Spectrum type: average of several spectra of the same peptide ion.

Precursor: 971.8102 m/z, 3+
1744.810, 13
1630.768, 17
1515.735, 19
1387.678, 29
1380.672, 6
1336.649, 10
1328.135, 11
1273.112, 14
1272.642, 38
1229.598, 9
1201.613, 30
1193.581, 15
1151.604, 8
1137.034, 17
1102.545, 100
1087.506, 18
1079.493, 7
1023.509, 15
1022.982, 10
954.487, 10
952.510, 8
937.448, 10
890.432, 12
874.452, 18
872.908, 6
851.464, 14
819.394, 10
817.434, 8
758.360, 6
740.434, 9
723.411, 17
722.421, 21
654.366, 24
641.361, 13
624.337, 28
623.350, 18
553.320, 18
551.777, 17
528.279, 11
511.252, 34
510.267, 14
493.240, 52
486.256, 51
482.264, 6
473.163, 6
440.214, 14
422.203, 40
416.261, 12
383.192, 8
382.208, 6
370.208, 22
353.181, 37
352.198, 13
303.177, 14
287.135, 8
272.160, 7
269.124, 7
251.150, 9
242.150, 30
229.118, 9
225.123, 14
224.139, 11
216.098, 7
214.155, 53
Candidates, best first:
- QLQSALVETAQNN[Deamidated]QDAVMPGYTHLQR [0.90]
- QLQSALVETAQN[Deamidated]NQDAVMPGYTHLQR [0.10]
The fragments leave the site open.
PTMs: deamidation on N13
Labelled peaks (best match): 1102.545 = y9, 214.155 = a2, 486.256 = y8^2, 1272.642 = y11, 353.181 = b3-NH3, 511.252 = b5-NH3, 242.150 = b2, 1201.613 = y10, 1387.678 = y12, 624.337 = b6-NH3, 654.366 = y5, 370.208 = b3, 722.421 = b7-H2O, 1515.735 = y13, 874.452 = y7, 623.350 = b6-H2O, 1087.506 = y19^2, 553.320 = y4, 551.777 = y9^2, 1630.768 = y14, 1137.034 = y20^2, 723.411 = b7-NH3, 1193.581 = y21^2, 440.214 = b4-NH3, 510.267 = b5-H2O, 851.464 = b8-H2O, 303.177 = y2, 225.123 = b2-NH3, 1744.810 = y15, 641.361 = b6, 352.198 = b3-H2O, 416.261 = y3, 224.139 = b2-H2O, 528.279 = b5, 1328.135 = y24-NH3^2, 1022.982 = y18^2, 954.487 = y8-NH3, 1336.649 = y24^2, 740.434 = b7, 229.118 = internal VE, 251.150 = internal HL, 817.434 = y6, 952.510 = b9-H2O, 287.135 = internal QSA, 1151.604 = b11-H2O, 272.160 = internal SAL, 269.124 = internal QSA-H2O, 216.098 = internal QS, 473.163 = internal NN[Deamidated]QD, 1380.672 = b13-H2O, 872.908 = y15^2

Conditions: The specimen is from Escherichia coli. The technique used to fragment the peptides was HCD.